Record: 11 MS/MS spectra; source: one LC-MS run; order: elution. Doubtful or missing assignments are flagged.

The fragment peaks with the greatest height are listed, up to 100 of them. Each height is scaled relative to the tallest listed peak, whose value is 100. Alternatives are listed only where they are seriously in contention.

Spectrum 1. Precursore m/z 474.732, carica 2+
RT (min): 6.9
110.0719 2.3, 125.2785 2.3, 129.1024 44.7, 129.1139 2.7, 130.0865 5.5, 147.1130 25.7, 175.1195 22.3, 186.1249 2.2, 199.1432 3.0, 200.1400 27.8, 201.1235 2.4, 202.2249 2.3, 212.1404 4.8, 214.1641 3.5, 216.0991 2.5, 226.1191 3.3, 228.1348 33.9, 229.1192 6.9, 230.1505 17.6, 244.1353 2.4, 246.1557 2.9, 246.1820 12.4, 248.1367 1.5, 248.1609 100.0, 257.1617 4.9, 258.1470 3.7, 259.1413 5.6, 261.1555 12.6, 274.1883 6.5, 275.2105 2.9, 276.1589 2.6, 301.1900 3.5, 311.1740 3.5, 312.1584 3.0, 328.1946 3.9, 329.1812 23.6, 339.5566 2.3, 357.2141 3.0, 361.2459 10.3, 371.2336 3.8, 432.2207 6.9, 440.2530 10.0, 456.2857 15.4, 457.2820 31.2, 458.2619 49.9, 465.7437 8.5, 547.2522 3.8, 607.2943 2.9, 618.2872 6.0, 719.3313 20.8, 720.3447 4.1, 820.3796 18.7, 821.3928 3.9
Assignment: unknown

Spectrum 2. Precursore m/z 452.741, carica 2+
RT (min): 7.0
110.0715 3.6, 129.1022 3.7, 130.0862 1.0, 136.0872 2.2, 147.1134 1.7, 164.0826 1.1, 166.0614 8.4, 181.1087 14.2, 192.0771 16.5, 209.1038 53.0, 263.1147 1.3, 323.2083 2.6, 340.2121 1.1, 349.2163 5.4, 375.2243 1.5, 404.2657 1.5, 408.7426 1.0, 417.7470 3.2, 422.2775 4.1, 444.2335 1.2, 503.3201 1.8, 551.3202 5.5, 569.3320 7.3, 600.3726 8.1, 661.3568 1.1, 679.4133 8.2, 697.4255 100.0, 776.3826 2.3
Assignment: KDSQEIGK, probability 0.75
Assignments: y1-H2O = 129.1022, y1-NH3 = 130.0862, y1 = 147.1134, p-NH3++ = 444.2335, y6 = 661.3568, y7 = 776.3826
Likely co-fragmented peptide: AHPPKVEK, charge 2, m/z 453.26; its peaks: b2 = 209.1038, y3 = 375.2243, y4 = 503.3201, y5 = 600.3726, y6 = 697.4255

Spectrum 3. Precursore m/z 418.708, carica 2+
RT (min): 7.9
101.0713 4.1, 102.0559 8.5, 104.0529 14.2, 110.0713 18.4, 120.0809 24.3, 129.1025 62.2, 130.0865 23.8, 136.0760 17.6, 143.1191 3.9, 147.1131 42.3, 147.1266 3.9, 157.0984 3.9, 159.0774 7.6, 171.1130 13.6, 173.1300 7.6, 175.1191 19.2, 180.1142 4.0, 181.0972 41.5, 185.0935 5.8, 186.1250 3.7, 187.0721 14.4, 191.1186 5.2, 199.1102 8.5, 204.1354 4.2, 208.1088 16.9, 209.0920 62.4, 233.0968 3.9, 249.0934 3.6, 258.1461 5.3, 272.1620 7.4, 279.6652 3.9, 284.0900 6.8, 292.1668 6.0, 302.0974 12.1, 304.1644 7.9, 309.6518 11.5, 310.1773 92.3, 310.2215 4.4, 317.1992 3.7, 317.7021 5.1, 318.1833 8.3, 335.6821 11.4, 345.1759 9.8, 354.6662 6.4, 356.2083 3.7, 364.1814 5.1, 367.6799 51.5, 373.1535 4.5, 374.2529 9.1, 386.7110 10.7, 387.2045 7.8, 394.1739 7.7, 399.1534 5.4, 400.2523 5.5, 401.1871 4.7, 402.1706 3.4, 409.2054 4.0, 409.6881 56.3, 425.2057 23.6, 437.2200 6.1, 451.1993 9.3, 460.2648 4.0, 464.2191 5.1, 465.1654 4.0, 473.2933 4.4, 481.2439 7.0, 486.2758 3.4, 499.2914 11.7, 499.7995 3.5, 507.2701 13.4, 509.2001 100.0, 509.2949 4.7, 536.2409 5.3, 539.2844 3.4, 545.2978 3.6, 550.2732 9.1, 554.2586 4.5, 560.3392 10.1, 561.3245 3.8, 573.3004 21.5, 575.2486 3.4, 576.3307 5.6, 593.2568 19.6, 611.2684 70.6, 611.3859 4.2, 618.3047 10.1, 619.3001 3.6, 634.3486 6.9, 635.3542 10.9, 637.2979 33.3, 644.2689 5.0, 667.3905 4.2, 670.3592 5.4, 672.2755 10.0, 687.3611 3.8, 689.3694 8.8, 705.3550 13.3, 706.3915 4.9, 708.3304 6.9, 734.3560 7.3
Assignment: FAHYNGK, probability 0.90
Elemental formula: C39H53N11O10 | Calculated mass: 835.3977 Da | Matched intensity: 20% | Backbone bonds with an ion: 6 of 6
Assignments: imm. H = 110.0713, imm. F = 120.0809, y1-H2O = 129.1025, y1-NH3 = 130.0865, imm. Y = 136.0760, y1 = 147.1131, y2-H2O = 186.1250, a2 = 191.1186, y2 = 204.1354, y5++ = 309.6518, y3 = 318.1833, y6++ = 345.1759, y4-NH3 = 464.2191, y4 = 481.2439, y5 = 618.3047, b6-H2O = 672.2755

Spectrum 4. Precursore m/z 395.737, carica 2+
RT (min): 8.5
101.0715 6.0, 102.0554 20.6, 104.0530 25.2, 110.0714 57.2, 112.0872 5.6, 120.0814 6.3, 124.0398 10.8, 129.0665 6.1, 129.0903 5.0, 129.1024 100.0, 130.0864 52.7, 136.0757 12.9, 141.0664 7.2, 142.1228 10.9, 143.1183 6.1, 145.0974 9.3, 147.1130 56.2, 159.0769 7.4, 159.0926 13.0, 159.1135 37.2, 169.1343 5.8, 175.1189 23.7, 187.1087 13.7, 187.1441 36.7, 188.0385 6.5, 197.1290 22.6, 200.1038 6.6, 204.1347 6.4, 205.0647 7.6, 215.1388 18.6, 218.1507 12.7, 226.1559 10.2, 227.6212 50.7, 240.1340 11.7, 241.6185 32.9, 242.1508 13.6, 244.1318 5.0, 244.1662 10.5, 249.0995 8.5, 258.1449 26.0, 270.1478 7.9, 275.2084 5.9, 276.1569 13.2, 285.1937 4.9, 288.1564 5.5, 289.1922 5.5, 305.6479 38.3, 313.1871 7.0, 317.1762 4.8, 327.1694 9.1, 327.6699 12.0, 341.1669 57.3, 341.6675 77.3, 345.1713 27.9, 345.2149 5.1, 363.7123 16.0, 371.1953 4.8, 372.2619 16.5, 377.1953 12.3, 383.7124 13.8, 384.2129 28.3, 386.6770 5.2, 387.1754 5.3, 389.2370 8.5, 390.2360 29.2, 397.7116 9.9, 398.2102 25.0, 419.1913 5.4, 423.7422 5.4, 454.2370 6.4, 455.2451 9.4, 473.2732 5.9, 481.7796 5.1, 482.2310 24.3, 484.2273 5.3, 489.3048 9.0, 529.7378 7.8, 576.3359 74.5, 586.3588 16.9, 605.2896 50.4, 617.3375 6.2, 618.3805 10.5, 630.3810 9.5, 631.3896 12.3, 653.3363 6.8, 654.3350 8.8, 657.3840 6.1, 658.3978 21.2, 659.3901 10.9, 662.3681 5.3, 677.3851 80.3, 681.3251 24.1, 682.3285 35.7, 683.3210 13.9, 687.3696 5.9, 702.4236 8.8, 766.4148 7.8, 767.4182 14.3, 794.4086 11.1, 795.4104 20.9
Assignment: ITSVTAAK, probability 0.99
Elemental formula: C34H63N9O12 | Calculated mass: 789.4596 Da | Matched intensity: 29% | Backbone bonds with an ion: 6 of 7
Assignments: y1-H2O = 129.1024, y1-NH3 = 130.0864, y1 = 147.1130, y4-NH3++ = 187.1087, a2 = 187.1441, b2-H2O = 197.1290, b2 = 215.1388, y2 = 218.1507, internal TAA = 244.1318, internal TSV-H2O = 270.1478, internal TSV = 288.1564, y4 = 390.2360, y5 = 489.3048, y6 = 576.3359, y7 = 677.3851

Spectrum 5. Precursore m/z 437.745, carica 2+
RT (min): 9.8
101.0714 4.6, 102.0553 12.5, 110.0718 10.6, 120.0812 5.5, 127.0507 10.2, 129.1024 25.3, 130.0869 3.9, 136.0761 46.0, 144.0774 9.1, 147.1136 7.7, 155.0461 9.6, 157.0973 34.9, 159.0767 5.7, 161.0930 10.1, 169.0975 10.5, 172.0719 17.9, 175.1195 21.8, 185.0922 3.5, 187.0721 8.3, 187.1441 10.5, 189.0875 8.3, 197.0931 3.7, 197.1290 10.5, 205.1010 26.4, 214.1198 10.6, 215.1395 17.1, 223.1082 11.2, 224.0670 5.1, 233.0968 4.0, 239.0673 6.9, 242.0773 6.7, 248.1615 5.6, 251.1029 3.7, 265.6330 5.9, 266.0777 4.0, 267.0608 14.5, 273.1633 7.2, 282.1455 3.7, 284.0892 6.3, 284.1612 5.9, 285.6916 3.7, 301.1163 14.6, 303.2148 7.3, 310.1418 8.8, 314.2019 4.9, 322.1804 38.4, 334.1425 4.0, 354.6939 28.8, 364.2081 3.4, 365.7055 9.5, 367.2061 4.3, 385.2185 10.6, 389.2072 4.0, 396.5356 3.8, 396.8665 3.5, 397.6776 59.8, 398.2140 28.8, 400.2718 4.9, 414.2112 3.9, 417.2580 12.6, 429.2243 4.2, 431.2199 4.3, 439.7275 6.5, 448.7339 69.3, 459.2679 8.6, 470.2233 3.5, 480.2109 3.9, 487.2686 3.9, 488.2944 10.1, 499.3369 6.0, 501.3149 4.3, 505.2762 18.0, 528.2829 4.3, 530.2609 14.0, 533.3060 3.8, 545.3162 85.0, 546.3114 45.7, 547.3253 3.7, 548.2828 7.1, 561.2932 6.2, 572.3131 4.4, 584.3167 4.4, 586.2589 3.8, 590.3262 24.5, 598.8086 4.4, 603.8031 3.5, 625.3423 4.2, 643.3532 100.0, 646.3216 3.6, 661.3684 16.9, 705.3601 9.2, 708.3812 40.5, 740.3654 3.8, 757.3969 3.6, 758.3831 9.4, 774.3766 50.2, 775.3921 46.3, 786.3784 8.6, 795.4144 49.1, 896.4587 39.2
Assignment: VNLYHTK, probability 0.55
Assignments: imm. H = 110.0718, y1-H2O = 129.1024, y1-NH3 = 130.0869, imm. Y = 136.0761, y1 = 147.1136, b2-NH3 = 197.0931, b2 = 214.1198, y2 = 248.1615, y5-H2O++ = 322.1804, y3-H2O = 367.2061, y3 = 385.2185, y4 = 548.2828, y5-H2O = 643.3532, y5 = 661.3684, y6-H2O = 757.3969, y6-NH3 = 758.3831

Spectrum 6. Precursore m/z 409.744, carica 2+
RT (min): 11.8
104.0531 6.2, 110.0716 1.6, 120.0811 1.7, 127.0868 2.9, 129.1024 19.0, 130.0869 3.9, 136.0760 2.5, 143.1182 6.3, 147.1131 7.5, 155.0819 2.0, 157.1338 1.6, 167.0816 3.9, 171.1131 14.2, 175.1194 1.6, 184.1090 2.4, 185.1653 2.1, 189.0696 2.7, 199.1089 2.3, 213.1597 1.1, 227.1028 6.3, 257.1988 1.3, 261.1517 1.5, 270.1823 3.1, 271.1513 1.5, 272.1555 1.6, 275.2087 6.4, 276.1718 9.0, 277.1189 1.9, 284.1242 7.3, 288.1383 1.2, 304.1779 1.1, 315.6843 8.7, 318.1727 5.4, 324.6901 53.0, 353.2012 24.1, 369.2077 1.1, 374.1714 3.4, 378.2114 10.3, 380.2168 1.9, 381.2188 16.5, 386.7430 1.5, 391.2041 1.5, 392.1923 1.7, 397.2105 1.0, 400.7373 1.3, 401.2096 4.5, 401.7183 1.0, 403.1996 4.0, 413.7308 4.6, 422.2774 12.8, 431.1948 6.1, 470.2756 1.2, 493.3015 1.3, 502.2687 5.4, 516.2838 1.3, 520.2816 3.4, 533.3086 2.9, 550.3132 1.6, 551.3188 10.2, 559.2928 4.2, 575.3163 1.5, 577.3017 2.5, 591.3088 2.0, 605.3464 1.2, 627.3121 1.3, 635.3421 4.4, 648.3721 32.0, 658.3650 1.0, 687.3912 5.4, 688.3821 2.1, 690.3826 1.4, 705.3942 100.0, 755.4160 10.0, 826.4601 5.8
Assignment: IGPEFKK, probability 0.95
Elemental formula: C39H63N9O10 | Calculated mass: 817.4698 Da | Matched intensity: 71% | Backbone bonds with an ion: 6 of 6
Assignments: imm. F = 120.0811, internal GP-CO = 127.0868, y1-H2O = 129.1024, y1-NH3 = 130.0869, a2 = 143.1182, y1 = 147.1131, internal GP = 155.0819, b2 = 171.1131, internal PE-CO = 199.1089, internal PE = 227.1028, y2-H2O = 257.1988, y2 = 275.2087, internal FK = 276.1718, internal EF = 277.1189, internal GPE = 284.1242, y5-H2O++ = 315.6843, y5++ = 324.6901, y6++ = 353.2012, internal PEF = 374.1714, b4 = 397.2105, p-H2O++ = 400.7373, y3 = 422.2774, internal GPEF = 431.1948, internal PEFK = 502.2687, y4-H2O = 533.3086, y4 = 551.3188, y5 = 648.3721, y6 = 705.3942

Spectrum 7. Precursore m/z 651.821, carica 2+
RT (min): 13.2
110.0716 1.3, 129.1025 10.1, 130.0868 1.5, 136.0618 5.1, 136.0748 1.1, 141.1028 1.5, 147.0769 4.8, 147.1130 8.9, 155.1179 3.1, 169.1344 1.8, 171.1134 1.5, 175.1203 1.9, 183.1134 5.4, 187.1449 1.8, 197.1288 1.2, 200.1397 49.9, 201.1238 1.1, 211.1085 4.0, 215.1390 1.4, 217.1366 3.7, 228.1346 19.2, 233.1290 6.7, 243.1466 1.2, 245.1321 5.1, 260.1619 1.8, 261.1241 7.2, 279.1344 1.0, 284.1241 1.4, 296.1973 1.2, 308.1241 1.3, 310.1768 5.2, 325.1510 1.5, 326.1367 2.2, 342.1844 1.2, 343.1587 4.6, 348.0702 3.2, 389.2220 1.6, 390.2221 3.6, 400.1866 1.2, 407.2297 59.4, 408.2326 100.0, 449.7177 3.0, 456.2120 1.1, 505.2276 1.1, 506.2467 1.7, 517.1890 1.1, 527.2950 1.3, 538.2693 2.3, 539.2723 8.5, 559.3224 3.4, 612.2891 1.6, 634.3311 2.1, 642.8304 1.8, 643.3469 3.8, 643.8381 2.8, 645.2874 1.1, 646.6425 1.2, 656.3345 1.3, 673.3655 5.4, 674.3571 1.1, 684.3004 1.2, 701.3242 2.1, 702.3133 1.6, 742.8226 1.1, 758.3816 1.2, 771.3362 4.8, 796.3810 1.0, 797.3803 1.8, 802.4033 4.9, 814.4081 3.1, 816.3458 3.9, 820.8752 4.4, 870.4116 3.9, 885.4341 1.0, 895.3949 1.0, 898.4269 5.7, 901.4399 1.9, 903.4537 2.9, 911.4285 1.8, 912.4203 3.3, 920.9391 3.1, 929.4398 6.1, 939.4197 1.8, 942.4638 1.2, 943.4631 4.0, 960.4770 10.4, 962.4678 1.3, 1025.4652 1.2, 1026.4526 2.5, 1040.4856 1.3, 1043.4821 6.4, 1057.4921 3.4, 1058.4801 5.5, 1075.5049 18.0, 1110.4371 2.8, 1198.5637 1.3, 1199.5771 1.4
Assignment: unassigned

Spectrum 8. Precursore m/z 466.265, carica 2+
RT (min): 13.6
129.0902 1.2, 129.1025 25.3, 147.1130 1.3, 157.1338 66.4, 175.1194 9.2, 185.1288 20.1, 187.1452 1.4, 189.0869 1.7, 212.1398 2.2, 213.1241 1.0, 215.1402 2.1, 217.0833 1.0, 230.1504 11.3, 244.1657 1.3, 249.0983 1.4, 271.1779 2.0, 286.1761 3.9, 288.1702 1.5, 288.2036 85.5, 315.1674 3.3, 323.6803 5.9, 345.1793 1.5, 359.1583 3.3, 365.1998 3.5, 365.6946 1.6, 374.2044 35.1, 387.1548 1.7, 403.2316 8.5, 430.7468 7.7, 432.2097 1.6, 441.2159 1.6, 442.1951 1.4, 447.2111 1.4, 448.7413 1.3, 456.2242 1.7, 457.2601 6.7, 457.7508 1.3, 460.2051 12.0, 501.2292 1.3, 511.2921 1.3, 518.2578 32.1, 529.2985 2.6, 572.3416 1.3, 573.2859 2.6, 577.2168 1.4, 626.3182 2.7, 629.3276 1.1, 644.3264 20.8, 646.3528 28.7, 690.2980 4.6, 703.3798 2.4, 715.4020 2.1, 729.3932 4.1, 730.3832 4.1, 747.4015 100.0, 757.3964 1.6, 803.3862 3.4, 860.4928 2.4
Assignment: no reliable match

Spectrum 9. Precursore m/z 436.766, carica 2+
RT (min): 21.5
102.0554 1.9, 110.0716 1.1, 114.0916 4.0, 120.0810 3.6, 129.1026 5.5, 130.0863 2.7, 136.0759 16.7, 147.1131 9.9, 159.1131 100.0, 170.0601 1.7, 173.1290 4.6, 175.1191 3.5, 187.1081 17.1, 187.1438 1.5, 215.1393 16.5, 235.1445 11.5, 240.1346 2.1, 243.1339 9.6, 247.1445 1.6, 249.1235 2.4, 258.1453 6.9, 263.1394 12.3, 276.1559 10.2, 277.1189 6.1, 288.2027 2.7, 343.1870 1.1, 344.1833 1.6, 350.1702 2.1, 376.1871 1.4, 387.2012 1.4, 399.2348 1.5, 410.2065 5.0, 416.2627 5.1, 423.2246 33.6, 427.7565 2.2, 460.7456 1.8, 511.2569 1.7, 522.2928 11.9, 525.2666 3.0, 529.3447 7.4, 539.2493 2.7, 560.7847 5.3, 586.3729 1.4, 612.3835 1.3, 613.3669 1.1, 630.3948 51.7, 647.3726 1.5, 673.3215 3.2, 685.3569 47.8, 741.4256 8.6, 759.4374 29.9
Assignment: IETLQLR, probability 0.98
Elemental formula: C38H69N11O12 | Calculated mass: 871.5127 Da | Matched intensity: 29% | Backbone bonds with an ion: 6 of 6
Assignments: imm. E = 102.0554, y1 = 175.1191, a2 = 215.1393, b2 = 243.1339, y2 = 288.2027, b3 = 344.1833, y3-NH3 = 399.2348, y3 = 416.2627, p-H2O++ = 427.7565, y4 = 529.3447, y5-H2O = 612.3835, y5-NH3 = 613.3669, y5 = 630.3948, y6-H2O = 741.4256, y6 = 759.4374
Likely co-fragmented peptide: SVYVFEK, charge 2, m/z 436.23; its peaks: y1 = 147.1131, b2 = 187.1081, y2 = 276.1559, b3 = 350.1702, y3 = 423.2246, y4 = 522.2928, y5 = 685.3569

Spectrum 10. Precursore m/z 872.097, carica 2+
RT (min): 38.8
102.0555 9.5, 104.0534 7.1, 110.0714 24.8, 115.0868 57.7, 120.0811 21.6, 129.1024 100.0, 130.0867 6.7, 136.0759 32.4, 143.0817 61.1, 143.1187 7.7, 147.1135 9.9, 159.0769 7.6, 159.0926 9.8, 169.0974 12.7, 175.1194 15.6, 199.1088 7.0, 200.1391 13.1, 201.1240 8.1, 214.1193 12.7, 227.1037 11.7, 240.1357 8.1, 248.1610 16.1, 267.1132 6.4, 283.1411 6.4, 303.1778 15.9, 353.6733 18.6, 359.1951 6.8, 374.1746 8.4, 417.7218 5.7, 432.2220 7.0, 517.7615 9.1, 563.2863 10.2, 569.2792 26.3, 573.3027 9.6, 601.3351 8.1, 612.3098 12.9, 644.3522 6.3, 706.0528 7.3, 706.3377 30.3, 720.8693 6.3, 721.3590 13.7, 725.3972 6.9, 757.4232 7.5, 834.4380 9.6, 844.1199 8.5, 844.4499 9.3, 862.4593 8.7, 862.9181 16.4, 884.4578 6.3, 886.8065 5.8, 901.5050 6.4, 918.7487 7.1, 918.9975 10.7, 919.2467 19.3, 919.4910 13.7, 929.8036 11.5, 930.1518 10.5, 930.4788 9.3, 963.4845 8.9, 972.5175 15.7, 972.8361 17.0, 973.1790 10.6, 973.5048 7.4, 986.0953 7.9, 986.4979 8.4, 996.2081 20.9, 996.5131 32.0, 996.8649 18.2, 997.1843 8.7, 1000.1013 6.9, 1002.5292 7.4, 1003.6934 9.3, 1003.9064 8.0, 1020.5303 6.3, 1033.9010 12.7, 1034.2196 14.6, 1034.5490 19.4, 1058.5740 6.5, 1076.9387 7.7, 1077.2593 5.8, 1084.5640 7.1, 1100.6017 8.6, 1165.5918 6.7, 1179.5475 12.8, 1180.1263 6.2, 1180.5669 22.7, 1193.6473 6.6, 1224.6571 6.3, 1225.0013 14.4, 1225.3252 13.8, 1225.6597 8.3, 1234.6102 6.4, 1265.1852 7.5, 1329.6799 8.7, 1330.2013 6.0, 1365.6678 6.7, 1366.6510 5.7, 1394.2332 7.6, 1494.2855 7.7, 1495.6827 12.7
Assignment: unidentified

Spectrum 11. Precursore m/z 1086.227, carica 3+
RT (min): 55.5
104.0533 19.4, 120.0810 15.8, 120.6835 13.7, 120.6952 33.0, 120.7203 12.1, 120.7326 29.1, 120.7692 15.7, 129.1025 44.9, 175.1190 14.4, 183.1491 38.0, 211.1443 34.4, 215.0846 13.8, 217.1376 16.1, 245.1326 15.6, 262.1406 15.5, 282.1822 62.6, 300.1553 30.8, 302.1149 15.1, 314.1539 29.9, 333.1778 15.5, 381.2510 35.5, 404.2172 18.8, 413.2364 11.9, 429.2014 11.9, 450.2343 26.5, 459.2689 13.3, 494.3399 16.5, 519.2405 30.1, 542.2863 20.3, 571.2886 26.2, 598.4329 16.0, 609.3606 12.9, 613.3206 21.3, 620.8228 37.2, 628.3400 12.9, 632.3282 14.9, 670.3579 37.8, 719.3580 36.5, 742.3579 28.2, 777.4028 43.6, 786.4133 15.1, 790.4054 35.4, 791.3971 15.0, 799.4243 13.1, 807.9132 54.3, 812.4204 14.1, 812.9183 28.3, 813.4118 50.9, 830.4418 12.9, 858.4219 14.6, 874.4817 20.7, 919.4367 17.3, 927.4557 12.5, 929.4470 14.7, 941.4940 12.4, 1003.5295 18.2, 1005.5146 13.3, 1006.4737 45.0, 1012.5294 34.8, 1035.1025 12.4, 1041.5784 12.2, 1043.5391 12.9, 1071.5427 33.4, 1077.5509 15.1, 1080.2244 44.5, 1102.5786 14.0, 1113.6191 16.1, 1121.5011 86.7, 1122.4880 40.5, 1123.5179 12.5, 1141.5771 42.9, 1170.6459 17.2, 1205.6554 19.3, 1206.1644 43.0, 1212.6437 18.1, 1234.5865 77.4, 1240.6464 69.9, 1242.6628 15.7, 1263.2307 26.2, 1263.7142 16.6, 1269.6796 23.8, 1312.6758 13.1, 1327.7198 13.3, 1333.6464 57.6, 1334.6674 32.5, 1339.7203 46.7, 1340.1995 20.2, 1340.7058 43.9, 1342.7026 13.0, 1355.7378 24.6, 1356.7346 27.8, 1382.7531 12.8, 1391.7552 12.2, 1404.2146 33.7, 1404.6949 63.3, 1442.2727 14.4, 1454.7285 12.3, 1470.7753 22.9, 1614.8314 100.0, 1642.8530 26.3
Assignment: LADIEAEAKEAVVMTAPIAVLDSEASLDAADK, probability 0.99
Elemental formula: C140H234N34O52S | Calculated mass: 3255.6432 Da | Matched intensity: 59% | Backbone bonds with an ion: 26 of 31
Assignments: imm. M = 104.0533, y1-H2O = 129.1025, internal PI-CO = 183.1491, internal PI = 211.1443, y2 = 262.1406, internal API = 282.1822, b3 = 300.1553, y3 = 333.1778, internal PIAV = 381.2510, y4 = 404.2172, b4 = 413.2364, internal ADIE = 429.2014, y5 = 519.2405, b5 = 542.2863, b11++ = 571.2886, internal PIAVLD = 609.3606, b6 = 613.3206, b12++ = 620.8228, y6 = 632.3282, b13++ = 670.3579, y7 = 719.3580, b7 = 742.3579, b15-H2O++ = 777.4028, b15++ = 786.4133, y8 = 790.4054, y16++ = 807.9132, b16-H2O++ = 812.9183, b8 = 813.4118, y9 = 919.4367, b9 = 941.4940, b20-NH3++ = 1003.5295, y10 = 1006.4737, p-H2O+++ = 1080.2244, y11 = 1121.5011, b11 = 1141.5771, a12 = 1212.6437, y12 = 1234.5865, b12 = 1240.6464, y13 = 1333.6464, b13 = 1339.7203, y14 = 1404.6949, b14 = 1470.7753, y16 = 1614.8314, b16 = 1642.8530

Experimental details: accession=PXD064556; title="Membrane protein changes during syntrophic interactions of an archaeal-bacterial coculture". The study covers Nitratidesulfovibrio vulgaris str. Hildenborough and Methanococcus maripaludis S2. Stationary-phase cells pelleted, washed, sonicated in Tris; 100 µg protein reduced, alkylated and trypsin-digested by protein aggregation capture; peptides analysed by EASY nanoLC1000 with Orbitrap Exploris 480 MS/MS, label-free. Experimental condition: treatment: monoculture; material: whole cells; medium: CCMA medium, anaerobic, 37 °C; time: stationary phase. Proteolysis was carried out with trypsin. Mass spectrometer: Orbitrap Exploris 480. Fragmentation method: HCD.